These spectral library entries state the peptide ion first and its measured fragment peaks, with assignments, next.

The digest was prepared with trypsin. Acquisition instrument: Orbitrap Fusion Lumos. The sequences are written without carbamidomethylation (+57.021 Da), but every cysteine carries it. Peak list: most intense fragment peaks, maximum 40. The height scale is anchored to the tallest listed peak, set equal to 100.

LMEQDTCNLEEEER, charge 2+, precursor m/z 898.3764
129.07 13
169.13 86
175.12 46 y1
217.14 92 a2
240.10 27 internal EQ-H2O
245.13 39 b2
253.16 11
258.11 8 internal EQ
261.09 19 internal ME
304.16 39 y2
355.12 15
374.17 13 b3
433.20 25 y3
456.17 13
498.30 15
510.23 41
544.24 9 y4-H2O
562.25 47 y4
625.26 22
673.28 12 y5-H2O
691.29 58 y5
804.37 43 y6
837.34 77
843.44 17
901.39 13 y7-NH3
918.42 57 y7
939.50 33
958.45 76
1061.42 8 y8-NH3
1078.44 74 y8
1179.49 100 y9
1276.51 10 y10-H2O
1277.50 11 y10-NH3
1285.55 15
1294.52 97 y10
1404.57 20 y11-H2O
1405.55 20 y11-NH3
1422.58 40 y11
1533.61 10 y12-H2O
1551.62 39 y12
Match probability: 0.99

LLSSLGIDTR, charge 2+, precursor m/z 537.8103
120.08 3
129.10 3
147.11 3
173.13 5 internal LS-CO
175.12 4 y1
183.11 3 internal LS-H2O
199.18 44 a2
201.12 54 internal LS
227.18 17 b2
229.12 9 internal ID
234.12 9
258.14 7
262.12 5
270.14 6 internal LSS-H2O
275.17 5
276.17 40 y2
288.16 3 internal LSS
296.20 3 b3-H2O
298.14 5
314.21 3 b3
316.15 3
361.19 5
383.23 5 b4-H2O
388.26 3
391.19 4 y3
459.21 7
517.30 5
561.30 32 y5
601.34 7
646.34 12
674.38 12 y6
714.42 15
759.42 9
761.41 16 y7
813.49 12
830.43 5 y8-H2O
846.46 30
848.45 100 y8
961.53 11 y9
970.53 3
Match probability: 0.99

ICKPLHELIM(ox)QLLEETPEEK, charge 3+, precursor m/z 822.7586
129.10 22 y1-H2O
131.12 17
147.11 6 y1
178.19 7
227.10 13 internal PE
257.09 9
258.14 13 y2-H2O
274.12 31 b2
276.10 11 internal M(ox)Q
276.15 18 y2
289.13 11 internal CK
325.19 6
356.14 25 internal PEE
389.19 7 internal IM(ox)Q
477.24 9 internal PLHE
484.24 6 y4-H2O
496.27 14 b8^2
502.25 100 y4
590.33 10 internal PLHEL
603.30 23 y5
626.33 14 b10^2
633.82 6
658.37 6
703.42 9
714.32 6 y6-H2O
718.42 6
732.34 15 y6
746.91 7 b12^2
843.37 9 y7-H2O
850.45 11
861.38 38 y7
878.45 33 b7
974.47 53 y8
991.53 19 b8
1087.56 22 y9
1104.62 28 b9
1215.61 10 y10
1268.68 16
1298.65 11 y11-CH4SO
1379.71 30 b11
Match probability: 0.99

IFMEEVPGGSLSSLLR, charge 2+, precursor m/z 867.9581
104.05 1 immonium M
120.08 3 immonium F
175.12 4 y1
203.12 1
233.16 6 a2
251.12 3 internal FM-CO
259.09 3 internal EE
261.09 6 internal ME
261.16 9 b2
279.12 2 internal FM
315.21 1
340.15 1 internal EEV-H2O
358.16 3 internal EEV
372.18 1
390.13 8 internal MEE
392.20 1 b3
408.16 3 internal FME
489.20 2 internal MEEV
521.24 2 b4
537.20 5 internal FMEE
608.27 1
622.29 1 a5
650.28 2 b5
681.35 1
832.48 2 y8
889.51 4 y9
968.55 2 y10-H2O
969.54 4 y10-NH3
986.56 100 y10
1085.63 9 y11
1214.67 4 y12
1215.69 2
1343.71 5 y13
1474.74 3 y14
Match probability: 0.99

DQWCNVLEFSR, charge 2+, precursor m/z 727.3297
129.07 4
130.06 4
133.06 43
159.09 51 immonium W
170.06 5
175.12 15 y1
204.11 5
209.06 7
210.04 4
216.10 5 a2
226.08 10 b2-H2O
227.07 20 b2-NH3
244.09 83 b2
245.12 6 y2-NH3
262.15 18 y2
275.08 7 internal CN
319.12 4 internal WC-CO
347.12 11 internal WC
367.14 4
374.15 10 internal CNV
385.15 6
392.19 5 y3-NH3
395.13 4
409.22 40 y3
413.15 4 b3-NH3
430.17 12 b3
461.16 6 internal WCN
520.25 4 y4-H2O
538.26 43 y4
560.22 4 internal WCNV
651.34 86 y5
661.32 6
750.41 34 y6
803.31 4 b6
847.43 10 y7-NH3
864.46 94 y7
1007.46 14 y8-NH3
1024.49 98 y8
1192.54 6
1210.56 100 y9
Match probability: 0.99